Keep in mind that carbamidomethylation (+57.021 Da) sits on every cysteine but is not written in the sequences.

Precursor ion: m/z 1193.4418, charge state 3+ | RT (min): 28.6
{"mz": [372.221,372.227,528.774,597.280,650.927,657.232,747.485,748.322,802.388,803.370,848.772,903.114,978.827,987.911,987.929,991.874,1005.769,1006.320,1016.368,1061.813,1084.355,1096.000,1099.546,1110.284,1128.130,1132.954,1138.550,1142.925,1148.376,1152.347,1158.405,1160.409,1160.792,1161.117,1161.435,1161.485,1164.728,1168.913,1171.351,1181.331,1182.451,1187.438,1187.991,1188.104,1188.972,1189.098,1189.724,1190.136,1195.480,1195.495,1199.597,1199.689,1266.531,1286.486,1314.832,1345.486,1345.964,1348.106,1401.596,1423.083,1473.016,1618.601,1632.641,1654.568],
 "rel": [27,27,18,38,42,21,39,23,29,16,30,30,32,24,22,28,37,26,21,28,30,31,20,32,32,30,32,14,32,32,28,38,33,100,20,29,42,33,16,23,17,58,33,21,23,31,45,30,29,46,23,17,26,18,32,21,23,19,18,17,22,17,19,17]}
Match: not identified
Neutral mass: 3577.304 Da

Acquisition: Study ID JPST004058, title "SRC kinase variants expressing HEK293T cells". The sample was sourced from Homo sapiens. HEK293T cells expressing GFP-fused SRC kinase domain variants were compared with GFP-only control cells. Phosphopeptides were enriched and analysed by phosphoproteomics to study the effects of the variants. The sample: strain: HEK293T; material: cell lysate; extract: TiO2 phosphopeptide enrichment; genotype: GFP only (control). Proteins were cut into peptides with trypsin.